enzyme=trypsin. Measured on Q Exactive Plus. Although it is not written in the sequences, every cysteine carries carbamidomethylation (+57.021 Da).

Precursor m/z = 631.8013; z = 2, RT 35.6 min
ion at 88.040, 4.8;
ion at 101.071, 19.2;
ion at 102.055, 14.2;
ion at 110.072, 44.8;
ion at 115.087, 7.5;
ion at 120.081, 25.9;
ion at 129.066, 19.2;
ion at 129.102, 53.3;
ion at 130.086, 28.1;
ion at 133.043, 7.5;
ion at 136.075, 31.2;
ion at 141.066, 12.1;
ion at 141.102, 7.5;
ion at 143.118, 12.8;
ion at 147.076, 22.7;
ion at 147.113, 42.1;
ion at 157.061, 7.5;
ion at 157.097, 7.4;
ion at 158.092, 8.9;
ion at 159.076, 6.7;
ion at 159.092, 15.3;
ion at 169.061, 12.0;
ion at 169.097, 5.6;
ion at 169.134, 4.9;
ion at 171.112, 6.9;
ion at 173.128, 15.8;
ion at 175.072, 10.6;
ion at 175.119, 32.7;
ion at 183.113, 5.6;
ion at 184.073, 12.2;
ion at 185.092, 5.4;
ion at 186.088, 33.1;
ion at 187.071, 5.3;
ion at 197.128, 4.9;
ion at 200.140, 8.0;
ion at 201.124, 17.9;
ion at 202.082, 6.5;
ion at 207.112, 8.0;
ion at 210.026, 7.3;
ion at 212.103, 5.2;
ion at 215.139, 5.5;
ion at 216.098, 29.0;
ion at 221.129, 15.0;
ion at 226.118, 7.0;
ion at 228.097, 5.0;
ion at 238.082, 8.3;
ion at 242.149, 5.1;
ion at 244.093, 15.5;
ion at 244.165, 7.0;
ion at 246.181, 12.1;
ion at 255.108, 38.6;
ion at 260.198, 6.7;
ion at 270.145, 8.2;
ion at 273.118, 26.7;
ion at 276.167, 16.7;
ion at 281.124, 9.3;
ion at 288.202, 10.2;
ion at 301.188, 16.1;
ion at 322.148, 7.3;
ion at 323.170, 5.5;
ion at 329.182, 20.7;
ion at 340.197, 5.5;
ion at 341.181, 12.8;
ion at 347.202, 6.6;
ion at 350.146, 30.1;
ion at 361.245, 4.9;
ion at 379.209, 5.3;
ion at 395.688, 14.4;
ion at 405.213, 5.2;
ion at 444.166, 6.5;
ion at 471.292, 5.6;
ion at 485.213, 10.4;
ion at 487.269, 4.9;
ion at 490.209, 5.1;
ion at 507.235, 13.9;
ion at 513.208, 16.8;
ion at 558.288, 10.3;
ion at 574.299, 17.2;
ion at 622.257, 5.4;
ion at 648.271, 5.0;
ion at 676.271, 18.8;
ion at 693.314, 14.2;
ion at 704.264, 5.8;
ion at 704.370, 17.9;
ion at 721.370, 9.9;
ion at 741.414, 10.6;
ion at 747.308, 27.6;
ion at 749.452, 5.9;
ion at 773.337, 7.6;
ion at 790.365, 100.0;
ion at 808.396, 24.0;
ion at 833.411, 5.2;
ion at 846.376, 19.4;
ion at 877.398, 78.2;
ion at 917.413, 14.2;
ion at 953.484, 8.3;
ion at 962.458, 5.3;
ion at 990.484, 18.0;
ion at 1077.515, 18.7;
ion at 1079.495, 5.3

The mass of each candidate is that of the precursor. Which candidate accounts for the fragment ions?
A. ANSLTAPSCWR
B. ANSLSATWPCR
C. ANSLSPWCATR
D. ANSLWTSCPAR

C fits best.

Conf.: 0.99
Peak labels: {"175.119": "y_1", "276.167": "y_2", "347.202": "y_3", "507.235": "y_4", "693.314": "y_5", "790.365": "y_6", "395.688": "y_6(2+)", "877.398": "y_7", "990.484": "y_8", "1077.515": "y_9", "186.088": "b_2", "273.118": "b_3", "490.209": "y_4-NH3", "773.337": "y_6-NH3", "169.061": "b_2-NH3", "255.108": "b_3-H2O", "158.092": "a_2", "133.043": "Imm-C(cam)", "159.092": "Imm-W"}